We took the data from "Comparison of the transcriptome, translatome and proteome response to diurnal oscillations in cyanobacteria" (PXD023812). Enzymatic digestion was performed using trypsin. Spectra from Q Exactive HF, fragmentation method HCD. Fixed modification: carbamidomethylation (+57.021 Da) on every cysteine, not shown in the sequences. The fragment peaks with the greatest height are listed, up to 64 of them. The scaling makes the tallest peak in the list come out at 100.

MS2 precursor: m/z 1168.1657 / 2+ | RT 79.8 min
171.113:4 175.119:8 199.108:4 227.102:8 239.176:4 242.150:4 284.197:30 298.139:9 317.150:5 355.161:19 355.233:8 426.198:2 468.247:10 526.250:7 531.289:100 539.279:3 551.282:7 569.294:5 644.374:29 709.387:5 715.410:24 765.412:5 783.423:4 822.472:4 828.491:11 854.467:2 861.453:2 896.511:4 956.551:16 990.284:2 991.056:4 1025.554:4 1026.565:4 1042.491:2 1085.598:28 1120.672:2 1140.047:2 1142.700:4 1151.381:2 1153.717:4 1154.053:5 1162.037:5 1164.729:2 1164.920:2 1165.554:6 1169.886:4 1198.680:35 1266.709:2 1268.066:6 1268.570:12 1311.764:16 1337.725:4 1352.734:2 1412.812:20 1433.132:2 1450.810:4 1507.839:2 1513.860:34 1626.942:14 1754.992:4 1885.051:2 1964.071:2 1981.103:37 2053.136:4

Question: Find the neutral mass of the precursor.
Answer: 2334.317 Da. Working: subtract the proton mass 1.00728 from the m/z, then multiply by 2.

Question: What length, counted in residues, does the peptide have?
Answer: 22 residues long.

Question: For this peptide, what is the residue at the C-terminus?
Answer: Arginine, i.e. R.

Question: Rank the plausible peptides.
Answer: GLIAPEQLTTLLEQLALPSTAR (high)

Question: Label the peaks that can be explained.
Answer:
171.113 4 b2
175.119 8 y1
199.108 4 int(PE-CO)
227.102 8 int(PE)
239.176 4 none
242.150 4 int(QL)
284.197 30 b3
298.139 9 int(APE)
317.150 5 none
355.161 19 int(PEQ)
355.233 8 b4
426.198 2 int(APEQ)
468.247 10 int(PEQL)
526.250 7 none
531.289 100 y5
539.279 3 none
551.282 7 none
569.294 5 int(PEQLT)
644.374 29 y6
709.387 5 b7
715.410 24 y7
765.412 5 none
783.423 4 none
822.472 4 b8
828.491 11 y8
854.467 2 none
861.453 2 none
896.511 4 none
956.551 16 y9
990.284 2 none
991.056 4 y18^2
1025.554 4 none
1026.565 4 y19^2
1042.491 2 none
1085.598 28 y10
1120.672 2 none
1140.047 2 none
1142.700 4 none
1151.381 2 none
1153.717 4 none
1154.053 5 none
1162.037 5 none
1164.729 2 none
1164.920 2 none
1165.554 6 none
1169.886 4 none
1198.680 35 y11
1266.709 2 none
1268.066 6 none
1268.570 12 none
1311.764 16 y12
1337.725 4 none
1352.734 2 none
1412.812 20 y13
1433.132 2 none
1450.810 4 none
1507.839 2 b14
1513.860 34 y14
1626.942 14 y15
1754.992 4 y16
1885.051 2 none
1964.071 2 y18-NH3
1981.103 37 y18
2053.136 4 none

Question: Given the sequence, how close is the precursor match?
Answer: Compared with the calculated m/z (1168.1652), the error amounts to +0.4 ppm.